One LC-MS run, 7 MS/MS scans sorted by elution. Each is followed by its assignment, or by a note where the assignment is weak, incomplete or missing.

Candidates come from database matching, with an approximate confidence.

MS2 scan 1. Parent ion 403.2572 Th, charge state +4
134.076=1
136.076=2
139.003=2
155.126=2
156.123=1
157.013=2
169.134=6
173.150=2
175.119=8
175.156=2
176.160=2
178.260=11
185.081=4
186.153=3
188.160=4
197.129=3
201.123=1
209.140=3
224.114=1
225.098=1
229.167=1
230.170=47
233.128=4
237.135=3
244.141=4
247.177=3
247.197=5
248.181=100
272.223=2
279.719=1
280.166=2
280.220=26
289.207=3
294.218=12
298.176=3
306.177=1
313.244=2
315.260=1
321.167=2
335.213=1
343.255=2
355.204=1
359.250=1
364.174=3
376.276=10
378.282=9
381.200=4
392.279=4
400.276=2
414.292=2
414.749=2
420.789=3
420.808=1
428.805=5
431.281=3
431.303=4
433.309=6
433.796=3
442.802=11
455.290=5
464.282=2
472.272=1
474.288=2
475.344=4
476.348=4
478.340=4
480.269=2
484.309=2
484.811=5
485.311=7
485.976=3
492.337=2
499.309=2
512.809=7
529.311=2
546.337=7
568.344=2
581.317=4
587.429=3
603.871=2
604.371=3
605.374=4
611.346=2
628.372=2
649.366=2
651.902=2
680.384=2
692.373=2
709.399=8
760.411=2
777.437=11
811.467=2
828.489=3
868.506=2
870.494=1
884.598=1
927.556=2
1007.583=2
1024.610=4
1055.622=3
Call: (+229.16)-K(+229.16)PVTVHSRAR with an M+1 precursor 0.55
Neutral mass: 1609.000 Da (M+1 peak)
Matched peaks: intact tag at 230.170; b1++ at 294.218; b4++ at 442.802; y1+ at 175.119; b8+++ at 455.290; b3++ at 392.279; b1+ at 587.429; b4-H2O++ at 433.796; b5++ at 492.337; b4+ at 884.598

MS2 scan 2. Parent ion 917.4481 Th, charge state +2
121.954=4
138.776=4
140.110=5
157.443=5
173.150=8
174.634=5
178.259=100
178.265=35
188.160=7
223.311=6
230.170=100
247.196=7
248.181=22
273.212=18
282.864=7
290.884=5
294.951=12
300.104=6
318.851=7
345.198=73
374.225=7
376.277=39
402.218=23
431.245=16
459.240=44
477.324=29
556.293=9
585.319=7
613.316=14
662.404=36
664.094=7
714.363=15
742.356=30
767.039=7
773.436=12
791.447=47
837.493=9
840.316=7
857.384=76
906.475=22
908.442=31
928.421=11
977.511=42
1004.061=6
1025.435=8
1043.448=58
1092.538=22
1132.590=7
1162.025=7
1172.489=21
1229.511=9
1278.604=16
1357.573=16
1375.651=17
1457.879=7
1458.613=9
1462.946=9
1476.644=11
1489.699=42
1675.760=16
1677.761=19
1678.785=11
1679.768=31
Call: (+229.16)-N(+0.98)GGPGEDADEGQTK(+229.16) 0.99
Formula: C69[13C]8H122N18[15N]2O31
Share of listed intensity explained: 68%
Neutral mass: 1832.882 Da
Matched peaks: intact tag at 230.170; b7+ at 857.384; b1+ at 345.198; b9+ at 1043.448; y5+ at 791.447; b3+ at 459.240; y7+ at 977.511; y13+ at 1489.699; y1+ at 376.277; y4+ at 662.404; precursor-H2O++ at 908.442; b6+ at 742.356; y2+ at 477.324; b2+ at 402.218; y8+ at 1092.538; y6+ at 906.475; b10+ at 1172.489; y11+ at 1375.651; y10+ at 1278.604; b12+ at 1357.573; a3+ at 431.245; a6+ at 714.363; b5+ at 613.316; y5-H2O+ at 773.436; b8+ at 928.421; b13+ at 1458.613; b11+ at 1229.511; b4+ at 556.293; b9-H2O+ at 1025.435; a5+ at 585.319; a2+ at 374.225

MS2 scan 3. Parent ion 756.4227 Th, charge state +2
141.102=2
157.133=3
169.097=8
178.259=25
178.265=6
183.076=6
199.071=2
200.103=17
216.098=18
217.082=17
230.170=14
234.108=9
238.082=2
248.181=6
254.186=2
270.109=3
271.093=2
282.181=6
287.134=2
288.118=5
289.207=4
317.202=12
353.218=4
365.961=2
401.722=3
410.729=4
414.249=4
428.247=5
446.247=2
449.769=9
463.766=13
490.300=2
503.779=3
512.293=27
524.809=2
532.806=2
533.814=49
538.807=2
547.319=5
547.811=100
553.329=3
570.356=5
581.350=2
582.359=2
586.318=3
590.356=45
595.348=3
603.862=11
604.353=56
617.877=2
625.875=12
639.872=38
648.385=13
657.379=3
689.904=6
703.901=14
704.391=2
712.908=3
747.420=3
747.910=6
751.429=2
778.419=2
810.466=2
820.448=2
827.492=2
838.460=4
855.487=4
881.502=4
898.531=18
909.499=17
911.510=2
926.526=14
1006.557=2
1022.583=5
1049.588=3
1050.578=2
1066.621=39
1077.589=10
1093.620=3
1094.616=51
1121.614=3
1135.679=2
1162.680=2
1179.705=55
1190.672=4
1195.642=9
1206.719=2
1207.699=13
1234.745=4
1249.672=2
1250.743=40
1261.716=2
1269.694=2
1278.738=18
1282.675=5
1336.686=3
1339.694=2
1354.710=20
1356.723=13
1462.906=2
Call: (+229.16)-SPRPTSAPAIAQS 0.99
Formula: C62[13C]4H111N18[15N]O21
Share of listed intensity explained: 68%
Neutral mass: 1510.831 Da
Termini: one end was not made by the enzyme
Matched peaks: b9++ at 547.811; b10++ at 604.353; a10+ at 1179.705; b9+ at 1094.616; a11+ at 1250.743; a9+ at 1066.621; b11++ at 639.872; b8++ at 512.293; y2-H2O+ at 216.098; a7+ at 898.531; b11+ at 1278.738; b7-NH3+ at 909.499; y2-NH3+ at 217.082; int(AQ) at 200.103; b7+ at 926.526; b12++ at 703.901; intact tag at 230.170; b7++ at 463.766; b10+ at 1207.699; b1+ at 317.202; b9-NH3+ at 1077.589; y12+ at 1195.642; y2+ at 234.108; int(AP) at 169.097; int(PAI) at 282.181; precursor-NH3++ at 747.910; b6++ at 428.247; b3+ at 570.356; y3-NH3+ at 288.118; b10-NH3+ at 1190.672; a1+ at 289.207; int(APAI) at 353.218; b6+ at 855.487; b6-NH3+ at 838.460; y6+ at 586.318; b8-NH3++ at 503.779; b3-NH3+ at 553.329; precursor-H2O++ at 747.420; b10-H2O++ at 595.348; b5-NH3+ at 751.429; int(AP-CO) at 141.102; a6+ at 827.492; b8-NH3+ at 1006.557; b11-NH3+ at 1261.716; b9-H2O++ at 538.807; y3-H2O+ at 287.134

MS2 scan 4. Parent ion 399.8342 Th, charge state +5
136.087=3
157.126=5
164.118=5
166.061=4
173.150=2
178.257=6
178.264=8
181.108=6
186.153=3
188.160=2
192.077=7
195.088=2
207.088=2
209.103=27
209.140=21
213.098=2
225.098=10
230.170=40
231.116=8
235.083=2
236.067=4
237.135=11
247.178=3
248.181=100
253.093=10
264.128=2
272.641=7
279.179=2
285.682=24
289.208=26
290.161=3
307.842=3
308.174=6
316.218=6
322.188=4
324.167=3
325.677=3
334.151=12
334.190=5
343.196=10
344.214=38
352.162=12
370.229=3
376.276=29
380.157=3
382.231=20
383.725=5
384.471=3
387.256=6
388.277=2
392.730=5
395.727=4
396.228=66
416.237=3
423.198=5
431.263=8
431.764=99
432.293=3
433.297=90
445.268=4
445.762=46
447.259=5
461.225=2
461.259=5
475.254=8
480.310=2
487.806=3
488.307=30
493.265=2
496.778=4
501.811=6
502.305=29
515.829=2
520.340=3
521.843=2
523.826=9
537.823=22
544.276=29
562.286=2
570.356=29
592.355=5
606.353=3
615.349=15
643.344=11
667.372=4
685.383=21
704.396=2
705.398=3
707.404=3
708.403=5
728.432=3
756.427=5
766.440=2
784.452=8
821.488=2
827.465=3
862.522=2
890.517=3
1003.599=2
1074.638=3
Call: (+229.16)-FPVVTIMGHVDHGK(+229.16) 0.50
Neutral mass: 1994.135 Da
Matched peaks: y2+ at 433.297; precursor-H2O^5 at 396.228; intact tag at 230.170; y1+ at 376.276; y3+ at 570.356; y3++ at 285.682; y4+ at 685.383; int(HVD) at 352.162; y4++ at 343.196; y5+ at 784.452; y6++ at 461.259; y4-H2O++ at 334.190; y5-H2O++ at 383.725; y5++ at 392.730; y4-H2O+ at 667.372; y6+++ at 307.842; y5-H2O+ at 766.440

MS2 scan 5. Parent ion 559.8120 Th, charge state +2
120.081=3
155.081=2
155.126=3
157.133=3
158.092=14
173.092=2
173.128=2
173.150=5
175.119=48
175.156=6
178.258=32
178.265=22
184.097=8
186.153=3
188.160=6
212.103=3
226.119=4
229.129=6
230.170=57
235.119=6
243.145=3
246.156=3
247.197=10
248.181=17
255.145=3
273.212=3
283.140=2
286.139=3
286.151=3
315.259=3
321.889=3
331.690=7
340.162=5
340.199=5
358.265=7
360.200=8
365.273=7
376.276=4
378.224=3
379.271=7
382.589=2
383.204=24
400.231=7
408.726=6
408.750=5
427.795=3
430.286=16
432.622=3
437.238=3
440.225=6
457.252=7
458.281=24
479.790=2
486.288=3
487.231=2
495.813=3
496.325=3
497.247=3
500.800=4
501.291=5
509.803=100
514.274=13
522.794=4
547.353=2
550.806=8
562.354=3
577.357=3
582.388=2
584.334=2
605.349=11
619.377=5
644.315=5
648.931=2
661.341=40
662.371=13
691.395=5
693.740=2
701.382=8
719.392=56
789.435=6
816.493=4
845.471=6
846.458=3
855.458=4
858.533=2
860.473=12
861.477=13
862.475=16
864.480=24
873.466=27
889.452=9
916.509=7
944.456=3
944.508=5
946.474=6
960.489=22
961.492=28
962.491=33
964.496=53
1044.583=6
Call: (+229.16)-K(+100.02)FGGPGAR 0.90
Formula: C47[13C]4H80N13[15N]O14
Share of listed intensity explained: 44%
Neutral mass: 1117.609 Da
Matched peaks: intact tag at 230.170; b4+ at 719.392; y1+ at 175.119; y7+ at 661.341; b6+ at 873.466; b1+ at 458.281; y4-NH3+ at 383.204; a1+ at 430.286; y1-NH3+ at 158.092; y6+ at 514.274; b3+ at 662.371; b2+ at 605.349; b4++ at 360.200; precursor-H2O++ at 550.806; b4-H2O+ at 701.382; y4+ at 400.231; a7+ at 916.509; y5+ at 457.252; y5++ at 229.129; y5-NH3+ at 440.225; b5++ at 408.726; a6+ at 845.471; b7+ at 944.508; y7-NH3+ at 644.315; a4+ at 691.395; int(PGA) at 226.119; b6-H2O+ at 855.458; y6-NH3+ at 497.247; a2+ at 577.357; y2+ at 246.156; int(GGP) at 212.103; y3-NH3+ at 286.151; b6++ at 437.238; F immonium at 120.081; int(GPGA) at 283.140

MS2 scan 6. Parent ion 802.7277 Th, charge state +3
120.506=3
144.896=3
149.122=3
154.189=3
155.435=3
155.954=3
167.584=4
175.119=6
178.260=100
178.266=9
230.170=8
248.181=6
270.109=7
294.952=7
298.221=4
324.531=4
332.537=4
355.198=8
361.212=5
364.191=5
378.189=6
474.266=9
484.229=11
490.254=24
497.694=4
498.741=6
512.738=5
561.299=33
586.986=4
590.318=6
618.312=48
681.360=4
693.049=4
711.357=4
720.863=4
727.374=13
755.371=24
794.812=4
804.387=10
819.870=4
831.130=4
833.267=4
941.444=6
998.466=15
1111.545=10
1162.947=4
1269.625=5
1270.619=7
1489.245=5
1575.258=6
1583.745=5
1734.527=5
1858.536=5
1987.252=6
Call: (+229.16)-MEQHPN(+0.98)GIGTLGHQDSPTTR 0.90
Formula: C97[13C]4H161N30[15N]O35S
Share of listed intensity explained: 52%
Neutral mass: 2405.161 Da
Matched peaks: b3+ at 618.312; y5+ at 561.299; b4+ at 755.371; b2+ at 490.254; y9+ at 998.466; a4+ at 727.374; b6++ at 484.229; y7+ at 804.387; y10+ at 1111.545; y4+ at 474.266; intact tag at 230.170; y12+ isotope at 1270.619; int(PN(+0.98)G) at 270.109; y1+ at 175.119; y8+ at 941.444; b4++ at 378.189; a3+ at 590.318; b1+ at 361.212; b7++ at 512.738; y12+ at 1269.625; y14-H2O++ at 711.357

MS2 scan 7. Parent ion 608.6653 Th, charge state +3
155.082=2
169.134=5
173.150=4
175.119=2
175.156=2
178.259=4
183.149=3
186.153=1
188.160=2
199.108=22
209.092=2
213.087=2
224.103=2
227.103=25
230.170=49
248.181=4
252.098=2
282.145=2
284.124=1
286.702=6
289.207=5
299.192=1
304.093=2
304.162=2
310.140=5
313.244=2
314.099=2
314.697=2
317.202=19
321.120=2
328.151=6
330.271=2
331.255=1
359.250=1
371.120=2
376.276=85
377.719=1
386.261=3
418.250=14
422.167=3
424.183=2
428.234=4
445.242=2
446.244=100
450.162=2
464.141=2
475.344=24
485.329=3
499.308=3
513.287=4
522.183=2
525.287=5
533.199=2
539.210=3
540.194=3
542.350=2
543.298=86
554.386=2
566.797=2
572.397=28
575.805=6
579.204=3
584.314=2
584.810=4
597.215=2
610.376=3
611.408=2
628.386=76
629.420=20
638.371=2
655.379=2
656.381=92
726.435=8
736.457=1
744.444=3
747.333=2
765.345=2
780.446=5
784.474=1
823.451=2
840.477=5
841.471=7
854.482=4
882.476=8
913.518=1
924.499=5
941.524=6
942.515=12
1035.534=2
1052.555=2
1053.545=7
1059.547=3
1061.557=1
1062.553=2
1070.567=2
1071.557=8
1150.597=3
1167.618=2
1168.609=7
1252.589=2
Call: (+229.16)-SEPIPETN(-17.03)DGPVK(+229.16) 0.75
Neutral mass: 1822.974 Da
Matched peaks: b2+ at 446.244; b4+ at 656.381; b3+ at 543.298; y1+ at 376.276; a4+ at 628.386; intact tag at 230.170; y3+ at 572.397; int(EP) at 227.103; y2+ at 475.344; int(EP-CO) at 199.108; y4+ at 629.420; b1+ at 317.202; a2+ at 418.250; y7+ at 942.515; y5-H2O+ at 726.435; b6+ at 882.476; y8+ at 1071.557; y9+ at 1168.609; y8-H2O+ at 1053.545; y3++ at 286.702; int(PET) at 328.151; y9-H2O++ at 575.805; a1+ at 289.207; int(PET-H2O) at 310.140; b3-H2O+ at 525.287; y7-H2O+ at 924.499; y9++ at 584.810; a6+ at 854.482; b2-H2O+ at 428.234; y9-H2O+ at 1150.597; y5+ at 744.444; int(PETN(-17.03)D) at 540.194; int(PETN(-17.03)DG) at 597.215; y6-H2O+ at 823.451; b10+ at 1252.589; y4-H2O+ at 611.408; b4-H2O+ at 638.371; int(GP) at 155.082; int(TN(-17.03)D) at 314.099; y3-H2O+ at 554.386; int(TN(-17.03)DG) at 371.120; int(EP-H2O) at 209.092; y1-NH3+ at 359.250

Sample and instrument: The sample was taken from Cricetulus griseus. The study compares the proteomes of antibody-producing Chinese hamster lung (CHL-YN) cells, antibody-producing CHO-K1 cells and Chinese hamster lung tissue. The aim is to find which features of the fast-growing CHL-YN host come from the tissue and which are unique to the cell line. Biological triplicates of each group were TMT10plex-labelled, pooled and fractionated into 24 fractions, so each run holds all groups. Proteins were subjected to digestion with trypsin. The measurements used Orbitrap Fusion Lumos as the mass spectrometer and HCD for fragmentation.